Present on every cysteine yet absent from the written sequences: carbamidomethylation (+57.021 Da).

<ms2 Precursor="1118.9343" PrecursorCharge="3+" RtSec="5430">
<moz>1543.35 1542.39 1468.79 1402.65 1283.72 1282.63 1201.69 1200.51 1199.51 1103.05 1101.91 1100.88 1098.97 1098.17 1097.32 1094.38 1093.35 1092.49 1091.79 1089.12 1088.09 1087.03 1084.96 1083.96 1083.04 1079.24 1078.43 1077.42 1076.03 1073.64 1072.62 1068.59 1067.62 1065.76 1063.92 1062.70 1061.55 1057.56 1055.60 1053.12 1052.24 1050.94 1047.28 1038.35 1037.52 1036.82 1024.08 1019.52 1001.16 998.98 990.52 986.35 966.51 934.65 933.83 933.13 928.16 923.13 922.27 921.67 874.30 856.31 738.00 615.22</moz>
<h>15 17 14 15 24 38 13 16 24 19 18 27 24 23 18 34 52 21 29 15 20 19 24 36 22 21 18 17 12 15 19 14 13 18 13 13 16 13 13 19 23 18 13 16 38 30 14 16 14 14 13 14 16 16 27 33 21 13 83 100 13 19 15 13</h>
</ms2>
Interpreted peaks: 615.22 = y5, 856.31 = y7, 1199.51 = y10, 874.30 = y16^2, 1036.82 = y19^2, 1093.35 = y20^2, 1282.63 = b12, 933.83 = b18^2, 1078.43 = b21^2, 1542.39 = b29^2, 1468.79 = b28-H2O^2, 1283.72 = b12 M+1
Peptide call: LRVELLSASSLLPLDSN(+0.98)GSSDPFVQLTLEPR
Conf.: 30%
Lower-ranked matches: none close
Precursor neutral mass: 3353.781 Da

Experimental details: The proteins had been digested by trypsin. The method of fragmentation was CID. Fragment tolerance: 0.5 m/z.